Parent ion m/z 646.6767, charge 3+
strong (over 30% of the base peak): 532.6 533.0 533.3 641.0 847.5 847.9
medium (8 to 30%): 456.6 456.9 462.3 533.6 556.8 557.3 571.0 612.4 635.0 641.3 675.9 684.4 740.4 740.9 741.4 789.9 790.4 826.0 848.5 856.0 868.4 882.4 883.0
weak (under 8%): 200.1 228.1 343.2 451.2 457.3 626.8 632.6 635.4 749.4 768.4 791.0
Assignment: NLDVEVRGPGPGRESTVR
Match confidence: confident
PTMs: none; Monoisotopic mass: 1937.0079 Da; Mass error: +0.2 ppm; Intensity explained: 33%; Protein's organism: Acidithiobacillus caldus; Order not shown by the fragments: N1-L2, G8-G10, P11-E14, S15-V17
What each peak is:
- 200.1: a2
- 228.1: b2
- 343.2: b3
- 451.2: y8^2
- 456.6: y13^3
- 462.3: y4
- 532.6: y15^3
- 556.8: y11^2
- 571.0: b5
- 635.0: y12^2
- 684.4: y13^2
- 749.4: y14^2
- 856.0: y16^2
- 882.4: b17^2

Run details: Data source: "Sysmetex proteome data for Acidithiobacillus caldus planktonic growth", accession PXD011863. The sample was obtained from Acidithiobacillus caldus. Sample details: material: planktonic cells. Protease for the digest: trypsin. Instrument of acquisition: LTQ Orbitrap Elite. Fragments were measured at unit resolution, so match them within 0.5 m/z.